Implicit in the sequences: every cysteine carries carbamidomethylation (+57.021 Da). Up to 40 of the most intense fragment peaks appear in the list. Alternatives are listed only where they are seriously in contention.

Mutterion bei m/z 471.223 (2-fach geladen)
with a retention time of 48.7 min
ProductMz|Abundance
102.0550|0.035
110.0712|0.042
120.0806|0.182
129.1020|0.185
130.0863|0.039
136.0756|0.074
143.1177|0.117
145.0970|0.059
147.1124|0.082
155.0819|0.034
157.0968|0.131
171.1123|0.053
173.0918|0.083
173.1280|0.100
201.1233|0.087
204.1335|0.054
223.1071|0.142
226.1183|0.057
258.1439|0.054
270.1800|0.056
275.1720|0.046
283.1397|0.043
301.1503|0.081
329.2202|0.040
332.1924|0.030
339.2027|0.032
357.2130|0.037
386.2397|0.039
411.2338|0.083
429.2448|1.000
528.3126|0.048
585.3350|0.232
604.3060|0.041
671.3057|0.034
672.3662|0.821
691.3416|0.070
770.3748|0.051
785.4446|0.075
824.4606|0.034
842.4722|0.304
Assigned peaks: [(147.1124, "y1 +K"), (275.1720, "y3 +GA"), (332.1924, "y4 +G"), (201.1233, "b2 +TV"), (129.1020, "y1-H2O"), (130.0863, "y1-NH3"), (258.1439, "y3-NH3"), (173.1280, "a2"), (120.0806, "immonium F")]
Candidate peptides:
1. TVFDM[Oxidation]GGAK	0.90
Modifications: oxidation on M5
Theoretical neutral mass: 940.4324 Da
Intensity explained: 17%
Bonds covered: 4 of 8
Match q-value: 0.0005
Order not shown by the fragments: T1-V2, F3-M5, G7-A8
Likely co-fragmented peptide: VGISGVPGAGK (2+), giving b2 157.0968, y2 204.1335, b3 270.1800, b4 357.2130, y5 429.2448, y6 528.3126, y7 585.3350, y8 672.3662, y10 842.4722

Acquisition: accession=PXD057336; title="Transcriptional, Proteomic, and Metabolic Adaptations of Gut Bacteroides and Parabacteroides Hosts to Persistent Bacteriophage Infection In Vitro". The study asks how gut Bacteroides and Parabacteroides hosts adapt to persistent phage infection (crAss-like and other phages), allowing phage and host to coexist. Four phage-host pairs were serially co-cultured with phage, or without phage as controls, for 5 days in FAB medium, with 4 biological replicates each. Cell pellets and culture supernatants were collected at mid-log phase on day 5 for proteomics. The digestion used trypsin. Spectra from Orbitrap Exploris 480, fragmentation method HCD.